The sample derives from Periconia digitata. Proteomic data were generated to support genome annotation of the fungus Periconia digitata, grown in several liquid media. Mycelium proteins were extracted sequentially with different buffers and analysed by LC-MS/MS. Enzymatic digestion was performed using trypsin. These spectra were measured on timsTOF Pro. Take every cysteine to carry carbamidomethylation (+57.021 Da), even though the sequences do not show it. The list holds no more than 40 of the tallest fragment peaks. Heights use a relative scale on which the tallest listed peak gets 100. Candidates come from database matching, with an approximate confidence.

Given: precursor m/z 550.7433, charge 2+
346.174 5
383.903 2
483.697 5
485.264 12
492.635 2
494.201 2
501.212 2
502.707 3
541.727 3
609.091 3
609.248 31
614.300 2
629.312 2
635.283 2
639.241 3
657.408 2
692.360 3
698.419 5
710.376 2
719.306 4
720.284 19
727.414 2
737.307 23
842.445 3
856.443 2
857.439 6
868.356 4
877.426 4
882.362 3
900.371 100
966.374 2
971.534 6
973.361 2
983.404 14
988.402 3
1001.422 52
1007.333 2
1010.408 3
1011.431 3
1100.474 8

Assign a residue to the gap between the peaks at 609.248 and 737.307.
Measured gap 128.059 versus residue mass 128.059: a match to glutamine (Q).

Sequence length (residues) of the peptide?
Peptide length = 9 residues.

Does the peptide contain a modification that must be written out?
No, none.

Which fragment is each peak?
609.248 y5 | 737.307 y6 | 900.371 y7 | 1001.422 y8 | 501.212 y8++ | 720.284 y6-NH3 | 882.362 y7-H2O | 983.404 y8-H2O | 346.174 b3-H2O

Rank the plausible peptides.
VTYQDMESK [confident]

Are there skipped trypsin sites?
Zero.

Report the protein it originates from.
Glutathione reductase (PDIGIT_LOCUS11830, A0A9W4UPE5), residues 315 to 323.

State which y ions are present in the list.
y5, y6, y7 and y8.

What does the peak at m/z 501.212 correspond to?
Identity of m/z 501.212: y8++ - the last 8 residues (TYQDMESK), charge 2+.